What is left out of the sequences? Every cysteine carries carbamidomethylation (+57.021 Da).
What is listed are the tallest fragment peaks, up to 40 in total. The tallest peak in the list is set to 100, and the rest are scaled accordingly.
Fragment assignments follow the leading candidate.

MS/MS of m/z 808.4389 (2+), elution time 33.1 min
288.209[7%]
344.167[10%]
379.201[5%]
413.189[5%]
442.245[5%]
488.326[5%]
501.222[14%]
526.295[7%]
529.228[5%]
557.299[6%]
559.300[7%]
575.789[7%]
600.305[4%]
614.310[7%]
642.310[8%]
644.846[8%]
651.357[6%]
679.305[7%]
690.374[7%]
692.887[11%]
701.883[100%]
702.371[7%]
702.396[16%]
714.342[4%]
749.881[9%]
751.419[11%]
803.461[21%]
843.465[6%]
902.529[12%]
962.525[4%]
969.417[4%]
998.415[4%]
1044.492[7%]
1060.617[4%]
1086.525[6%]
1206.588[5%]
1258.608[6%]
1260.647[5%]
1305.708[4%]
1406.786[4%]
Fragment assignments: {"488.326": "y4", "644.846": "y13-NH3++", "690.374": "y6", "692.887": "y14-H2O++", "701.883": "y14++", "714.342": "b8", "751.419": "y15++", "803.461": "y7", "902.529": "y8", "1060.617": "y10", "1305.708": "y13"}
Sequences that fit: {"NVPTGSSAVIDSTVLR": "confident"}
Modifications: none
Chemical formula: C68H118N20O25
Calculated monoisotopic mass: 1614.8577 Da
Mass error: +3.4 ppm
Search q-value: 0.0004
Precursor neutral mass: 1614.863 Da
Residues whose order the peaks leave open: T4-S6, S7-A8, D11-S12, T13-R16

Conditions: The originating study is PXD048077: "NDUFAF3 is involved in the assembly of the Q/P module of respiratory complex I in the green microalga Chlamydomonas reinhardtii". The sample was obtained from Chlamydomonas reinhardtii. The sample: material: purified mitochondria; extract: immunoprecipitation eluate. The peptides result from digestion with trypsin. Data acquired on Q Exactive.